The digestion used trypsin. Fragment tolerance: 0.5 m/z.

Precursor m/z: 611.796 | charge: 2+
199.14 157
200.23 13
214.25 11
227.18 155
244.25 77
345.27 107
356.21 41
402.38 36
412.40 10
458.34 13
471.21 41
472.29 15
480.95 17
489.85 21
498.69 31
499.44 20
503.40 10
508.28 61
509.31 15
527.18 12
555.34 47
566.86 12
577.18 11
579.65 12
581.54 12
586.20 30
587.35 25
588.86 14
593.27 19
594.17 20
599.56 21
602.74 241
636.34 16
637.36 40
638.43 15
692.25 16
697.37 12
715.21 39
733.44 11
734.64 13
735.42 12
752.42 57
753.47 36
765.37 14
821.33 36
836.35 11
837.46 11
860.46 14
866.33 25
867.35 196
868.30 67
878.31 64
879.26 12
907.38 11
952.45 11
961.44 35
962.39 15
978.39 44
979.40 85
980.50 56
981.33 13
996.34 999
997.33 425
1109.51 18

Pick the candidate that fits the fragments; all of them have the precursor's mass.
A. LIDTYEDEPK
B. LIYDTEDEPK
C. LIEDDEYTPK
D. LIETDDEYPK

Final answer: C, LIEDDEYTPK. Matched b and y fragment ions: 8 for A, 8 for B, 17 for C and 9 for D.

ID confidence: near certain
Explained peaks:
* 199.14 = a_2
* 227.18 = b_2
* 244.25 = y_2
* 345.27 = y_3
* 356.21 = b_3
* 471.21 = b_4
* 472.29 = b_4 M+1
* 498.69 = y_8^2+
* 508.28 = y_4
* 509.31 = y_4 M+1
* 555.34 = y_9^2+
* 586.20 = b_5
* 602.74 = p-H2O^2+
* 637.36 = y_5
* 638.43 = y_5 M+1
* 715.21 = b_6
* 752.42 = y_6
* 753.47 = y_6 M+1
* 867.35 = y_7
* 868.30 = y_7 M+1
* 878.31 = b_7
* 879.26 = b_7 M+1
* 961.44 = b_8-H2O
* 962.39 = b_8-H2O M+1
* 978.39 = y_8-H2O
* 979.40 = b_8
* 980.50 = b_8 M+1
* 996.34 = y_8
* 997.33 = y_8 M+1